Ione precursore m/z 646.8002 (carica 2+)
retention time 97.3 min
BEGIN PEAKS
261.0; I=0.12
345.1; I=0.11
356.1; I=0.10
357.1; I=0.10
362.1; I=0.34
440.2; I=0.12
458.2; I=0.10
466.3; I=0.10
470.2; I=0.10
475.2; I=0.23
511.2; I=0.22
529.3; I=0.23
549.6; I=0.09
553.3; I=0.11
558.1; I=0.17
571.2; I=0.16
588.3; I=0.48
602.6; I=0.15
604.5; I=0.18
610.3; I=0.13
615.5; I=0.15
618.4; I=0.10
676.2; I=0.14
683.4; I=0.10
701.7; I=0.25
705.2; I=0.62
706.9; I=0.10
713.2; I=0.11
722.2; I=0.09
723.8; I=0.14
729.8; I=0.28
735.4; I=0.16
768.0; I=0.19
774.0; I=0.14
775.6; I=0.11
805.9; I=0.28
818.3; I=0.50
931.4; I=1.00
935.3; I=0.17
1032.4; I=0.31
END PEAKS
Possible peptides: {"DPNC[Carbamidomethyl]AFLLTNQ": "very high, 99%"}
Chemical formula: C55H85N15O19S
Calculated monoisotopic mass: 1291.5867 Da
Precursor mass error: -0.6 ppm
Backbone bonds with an ion: 5 of 10
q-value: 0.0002
Organism: Schizosaccharomyces pombe
Residues the ladder does not order: D1-A5, N10-Q11
Fragment assignments: 261.0 is y2; 345.1 is y3-17; 362.1 is y3; 475.2 is y4; 558.1 is b5; 571.2 is y5-17; 588.3 is y5; 705.2 is b6; 735.4 is y6; 818.3 is b7; 931.4 is b8; 1032.4 is b9

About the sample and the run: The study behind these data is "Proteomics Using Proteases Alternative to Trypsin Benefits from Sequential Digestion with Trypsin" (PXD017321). Organism of origin: Schizosaccharomyces pombe OY26. Sample details: strain: oy26; material: whole cell lysate; extract: in-gel digest with AspN. Enzyme: Asp-N. The peptide ions were fragmented by CID; the mass spectrometer was LTQ Orbitrap Elite. MS2 resolution: low (0.5 m/z tolerance).